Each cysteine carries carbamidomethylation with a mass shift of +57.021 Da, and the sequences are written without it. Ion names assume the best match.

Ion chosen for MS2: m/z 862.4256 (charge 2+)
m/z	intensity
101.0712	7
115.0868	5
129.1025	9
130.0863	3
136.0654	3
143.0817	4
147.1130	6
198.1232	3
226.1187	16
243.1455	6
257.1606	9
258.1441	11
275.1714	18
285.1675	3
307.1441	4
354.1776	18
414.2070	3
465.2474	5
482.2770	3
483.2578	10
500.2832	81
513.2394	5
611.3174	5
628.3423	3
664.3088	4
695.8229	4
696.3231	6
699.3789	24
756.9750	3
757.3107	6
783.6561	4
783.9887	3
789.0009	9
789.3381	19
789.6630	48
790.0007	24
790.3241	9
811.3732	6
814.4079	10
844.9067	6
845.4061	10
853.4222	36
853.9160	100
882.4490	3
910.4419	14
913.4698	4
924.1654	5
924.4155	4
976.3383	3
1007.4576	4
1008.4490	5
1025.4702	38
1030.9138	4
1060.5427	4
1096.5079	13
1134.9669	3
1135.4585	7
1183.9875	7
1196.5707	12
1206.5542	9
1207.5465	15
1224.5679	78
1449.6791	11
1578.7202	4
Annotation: 147.1130 y1 | 275.1714 y2 | 500.2832 y4 | 628.3423 y5 | 699.3789 y6 | 814.4079 y7 | 913.4698 y8 | 1060.5427 y9 | 285.1675 b2 | 414.2070 b3 | 664.3088 b5 | 811.3732 b6 | 910.4419 b7 | 1025.4702 b8 | 513.2394 b8++ | 1096.5079 b9 | 1224.5679 b10 | 1449.6791 b12 | 129.1025 y1-H2O | 130.0863 y1-NH3 | 257.1606 y2-H2O | 258.1441 y2-NH3 | 483.2578 y4-NH3 | 611.3174 y5-NH3 | 1007.4576 b8-H2O | 1008.4490 b8-NH3 | 1206.5542 b10-H2O | 1207.5465 b10-NH3 | 101.0712 a1 | 882.4490 a7 | 1196.5707 a10 | 853.4222 p-H2O++ | 853.9160 p-NH3++ | 198.1232 int. QP-CO | 226.1187 int. QP | 354.1776 int. QPQ
Likeliest peptide: QRESYFVDAQPQQK (almost certain, 99%)
Modifications: none | Calculated mass: 1722.8325 Da | Residues whose order the peaks leave open: Q1-R2, S4-Y5, P11-Q12

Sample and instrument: Experimental condition: material: tempeh; extract: SDS lysate, S-Trap tryptic peptides. Proteins were subjected to digestion with trypsin. Peptides were fragmented with HCD and the spectra were recorded on Orbitrap Exploris 480.